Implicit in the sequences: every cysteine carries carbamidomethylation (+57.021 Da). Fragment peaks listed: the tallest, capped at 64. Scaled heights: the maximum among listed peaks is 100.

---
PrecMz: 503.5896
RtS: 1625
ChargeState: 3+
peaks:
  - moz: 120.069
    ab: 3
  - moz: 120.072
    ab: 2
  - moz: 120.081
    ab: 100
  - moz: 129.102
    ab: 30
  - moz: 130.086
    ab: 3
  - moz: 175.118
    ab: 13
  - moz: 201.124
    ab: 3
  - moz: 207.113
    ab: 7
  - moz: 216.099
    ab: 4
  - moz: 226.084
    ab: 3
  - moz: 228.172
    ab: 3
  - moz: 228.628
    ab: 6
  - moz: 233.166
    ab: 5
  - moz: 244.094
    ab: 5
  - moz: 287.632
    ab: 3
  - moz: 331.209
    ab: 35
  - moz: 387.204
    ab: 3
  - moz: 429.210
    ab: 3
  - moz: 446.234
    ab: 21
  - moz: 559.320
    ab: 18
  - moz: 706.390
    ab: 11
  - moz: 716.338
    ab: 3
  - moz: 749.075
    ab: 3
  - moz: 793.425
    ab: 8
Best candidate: VKNENMSFLDGVR
Match confidence: 0.99
PTMs: none
Formula: C64H105N19O21S
Monoisotopic mass: 1507.7453 Da
Share of listed intensity explained: 77%
Residues whose order the peaks leave open: V1-K2, N3-M6, G11-V12
Annotated peaks:
immonium F: 120.08
y1: 175.12
internal-NE-CO: 216.10
internal-NE-H2O: 226.08
b2: 228.17
internal-NE: 244.09
y3: 331.21
y4-NH3: 429.21
y4: 446.23
y5: 559.32
y6: 706.39
b6: 716.34
y7: 793.43

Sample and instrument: Protease: trypsin. Measured on Q Exactive HF (HCD).